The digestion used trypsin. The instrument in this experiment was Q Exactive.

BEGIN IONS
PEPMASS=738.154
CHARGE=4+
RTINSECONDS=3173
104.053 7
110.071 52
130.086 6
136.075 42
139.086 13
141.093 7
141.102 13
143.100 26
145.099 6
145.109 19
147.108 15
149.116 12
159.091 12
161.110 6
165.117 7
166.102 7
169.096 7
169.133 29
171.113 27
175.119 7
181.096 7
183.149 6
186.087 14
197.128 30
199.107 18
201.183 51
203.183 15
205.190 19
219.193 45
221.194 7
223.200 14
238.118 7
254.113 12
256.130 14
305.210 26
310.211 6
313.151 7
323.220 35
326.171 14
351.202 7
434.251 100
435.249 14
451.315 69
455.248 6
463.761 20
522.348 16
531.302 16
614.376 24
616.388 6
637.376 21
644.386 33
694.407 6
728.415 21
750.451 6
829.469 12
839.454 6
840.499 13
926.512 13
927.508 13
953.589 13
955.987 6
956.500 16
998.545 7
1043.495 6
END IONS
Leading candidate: (itraq8)-EPIPVLPTVHYN(deam)MGGIPTNYK(itraq8)
ID confidence: probable
Mods: an iTRAQ 8-plex tag on the N-terminus, deamidation on N12 and an iTRAQ 8-plex tag on K21
Chemical formula: C122[13C]14H213N31[15N]2O37S
Cleavages seen: 12 of 20
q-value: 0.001
What each peak is:
imm M 104.05
imm H 110.07
imm Y 136.08
internal PV-CO 169.13
internal GI 171.11
internal PT-H2O 181.10
internal PV 197.13
internal PT 199.11
tag ion 305.21
internal IPV 310.21
b1 434.25
y1 451.32
y5-NH3(2+) 455.25
y5(2+) 463.76
b2 531.30
y2 614.38
a3 616.39
b3 644.39
b10(2+) 694.41
y3 728.42
y4 829.47
y20(3+) 839.45
b5 840.50
y5 926.51
y5 iso1 927.51
b6 953.59
b15(2+) 955.99